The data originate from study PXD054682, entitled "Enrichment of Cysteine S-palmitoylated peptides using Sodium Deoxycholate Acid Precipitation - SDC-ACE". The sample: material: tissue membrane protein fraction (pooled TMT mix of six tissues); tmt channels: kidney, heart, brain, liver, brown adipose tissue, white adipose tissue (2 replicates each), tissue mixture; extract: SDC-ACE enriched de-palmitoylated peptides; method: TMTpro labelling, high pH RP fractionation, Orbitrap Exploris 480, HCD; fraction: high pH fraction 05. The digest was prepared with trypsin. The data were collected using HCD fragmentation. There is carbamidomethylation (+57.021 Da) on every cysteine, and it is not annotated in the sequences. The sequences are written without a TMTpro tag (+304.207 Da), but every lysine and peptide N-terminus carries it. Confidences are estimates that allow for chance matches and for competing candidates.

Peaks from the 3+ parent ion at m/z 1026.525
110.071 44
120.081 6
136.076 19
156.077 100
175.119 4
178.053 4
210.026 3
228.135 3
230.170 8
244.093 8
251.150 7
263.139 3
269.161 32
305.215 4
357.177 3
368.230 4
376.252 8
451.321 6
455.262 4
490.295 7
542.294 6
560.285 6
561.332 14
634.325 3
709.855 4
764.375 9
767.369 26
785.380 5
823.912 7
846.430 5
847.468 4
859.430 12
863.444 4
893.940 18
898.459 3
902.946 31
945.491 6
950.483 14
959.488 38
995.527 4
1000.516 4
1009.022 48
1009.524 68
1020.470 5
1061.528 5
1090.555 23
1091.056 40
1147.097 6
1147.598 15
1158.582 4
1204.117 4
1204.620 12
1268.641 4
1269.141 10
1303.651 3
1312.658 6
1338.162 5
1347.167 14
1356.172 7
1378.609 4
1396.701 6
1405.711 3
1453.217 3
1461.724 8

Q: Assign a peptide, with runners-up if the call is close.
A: ANAPSCDRLEDLASLVYLNESSVLH, probability 99%

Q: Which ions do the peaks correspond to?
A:
| m/z | ion |
|---|---|
| 110.07 | imm H |
| 136.08 | imm Y |
| 156.08 | y1 |
| 228.14 | y4 2+ |
| 244.09 | NE internal |
| 251.15 | y2-H2O |
| 263.14 | VY internal |
| 269.16 | y2 |
| 305.22 | whole tag |
| 357.18 | LNE internal |
| 368.23 | y3 |
| 376.25 | b1 |
| 455.26 | y4 |
| 490.30 | b2 |
| 542.29 | y5 |
| 561.33 | b3 |
| 709.86 | b10 2+ |
| 767.37 | b11 2+ |
| 785.38 | y7 |
| 823.91 | b12 2+ |
| 859.43 | b13 2+ |
| 893.94 | b14-H2O 2+ |
| 898.46 | y8 |
| 902.95 | b14 2+ |
| 950.48 | b15-H2O 2+ |
| 959.49 | b15 2+ |
| 1000.52 | b16-NH3 2+ |
| 1009.02 | b16 2+ |
| 1009.52 | b16 2+ 13C |
| 1020.47 | b7 |
| 1061.53 | y9 |
| 1090.56 | b17 2+ |
| 1091.06 | b17 2+ 13C |
| 1147.10 | b18 2+ |
| 1147.60 | b18 2+ 13C |
| 1204.12 | b19 2+ |
| 1204.62 | b19 2+ 13C |
| 1268.64 | b20 2+ |
| 1269.14 | b20 2+ 13C |
| 1303.65 | b21-NH3 2+ |
| 1347.17 | b22-NH3 2+ |
| 1396.70 | b23-NH3 2+ |